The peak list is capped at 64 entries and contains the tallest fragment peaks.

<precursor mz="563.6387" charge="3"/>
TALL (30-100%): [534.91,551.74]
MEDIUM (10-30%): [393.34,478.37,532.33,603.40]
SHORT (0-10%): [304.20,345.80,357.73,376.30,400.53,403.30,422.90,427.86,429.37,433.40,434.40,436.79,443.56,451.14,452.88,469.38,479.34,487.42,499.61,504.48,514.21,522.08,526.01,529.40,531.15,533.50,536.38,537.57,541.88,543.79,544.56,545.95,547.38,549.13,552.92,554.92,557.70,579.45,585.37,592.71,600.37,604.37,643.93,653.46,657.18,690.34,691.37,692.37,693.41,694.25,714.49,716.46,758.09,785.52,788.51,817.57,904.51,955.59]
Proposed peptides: {"[TMT6plex]-N[Deamidated]AIANASTLAEVER": "95%"}
Calculated monoisotopic mass: 1687.8944 Da
Intensity explained: 50%
Bond coverage: 11 of 13
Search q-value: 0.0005
Protein match: U2 small nuclear ribonucleoprotein A' (SNRPA1, P09661)
Location: 206-219
Stretches of unproven order: N1-I3
Peak annotations: y2 (304.20), b6^2 (393.34), y3 (403.30), b7^2 (436.79), y8^2 (452.88), b8-H2O^2 (478.37), b8^2 (487.42), b3 (529.40), y4 (532.33), y4 iso1 (533.50), b9-H2O^2 (534.91), b9^2 (543.79), b10^2 (579.45), b4 (600.37), y5 (603.40), y5 iso1 (604.37), b11^2 (643.93), b12^2 (693.41), b5 (714.49), y6 (716.46), b13^2 (758.09), b6 (785.52), y7 (817.57), y8 (904.51)

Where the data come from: Sample species: Homo sapiens. Protein cleavage by trypsin. Setup: Orbitrap Fusion Lumos, CID. Fragment tolerance: 0.5 m/z.